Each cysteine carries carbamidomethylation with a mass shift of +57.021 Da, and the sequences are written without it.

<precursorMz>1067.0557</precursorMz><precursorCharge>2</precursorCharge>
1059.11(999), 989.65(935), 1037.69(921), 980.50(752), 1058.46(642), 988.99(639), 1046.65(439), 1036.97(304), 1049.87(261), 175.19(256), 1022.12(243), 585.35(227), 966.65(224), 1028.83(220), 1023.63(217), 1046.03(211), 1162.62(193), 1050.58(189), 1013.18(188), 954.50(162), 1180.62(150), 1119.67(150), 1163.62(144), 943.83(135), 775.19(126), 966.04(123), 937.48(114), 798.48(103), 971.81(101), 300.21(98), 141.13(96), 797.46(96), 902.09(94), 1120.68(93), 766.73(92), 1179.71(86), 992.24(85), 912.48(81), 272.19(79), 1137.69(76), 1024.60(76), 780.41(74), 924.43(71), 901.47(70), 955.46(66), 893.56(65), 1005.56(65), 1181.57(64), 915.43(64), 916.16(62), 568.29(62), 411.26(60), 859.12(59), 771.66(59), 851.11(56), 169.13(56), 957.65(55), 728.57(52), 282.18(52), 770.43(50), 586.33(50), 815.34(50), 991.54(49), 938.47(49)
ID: LWCNSHRPELVRPALER [99%]
Formula: C93H149N31O25S
Matched intensity: 29%
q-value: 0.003
Taxon: Homo sapiens
Order taken from the database: L1-W2, C3-H6, P8-E9, L10-R12, P13-E16
Peak assignments: 175.19 [y1+], 585.35 [y5+], 1179.71 [y10+], 300.21 [b2+], 798.48 [b6+], 954.50 [b7+], 1180.62 [b9+], 775.19 [b12++], 980.50 [b16++], 568.29 [y5-NH3+], 282.18 [b2-H2O+], 780.41 [b6-H2O+], 937.48 [b7-NH3+], 272.19 [a2+], 770.43 [a6+], 1162.62 [b9-H2O+ or y10-NH3+], 1058.46 [parent-H2O++], 586.33 [y5+ iso1], 938.47 [b7-NH3+ iso1], 955.46 [b7+ iso1], 1181.57 [b9+ iso1]

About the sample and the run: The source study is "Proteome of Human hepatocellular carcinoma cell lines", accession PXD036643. Material from Homo sapiens was analysed. Conditions of this sample: run type: fraction series; strain: HCCLM3; material: cultured cells; health: hepatocellular carcinoma; medium: DMEM with 10% fetal bovine serum; extract: whole-cell lysate tryptic peptides, high-pH reversed-phase fractionated; fraction: 1. The peptides come from proteins digested with trypsin. Instrument = Q Exactive HF; fragmentation = HCD. Fragments were measured at unit resolution, so match them within 0.5 m/z.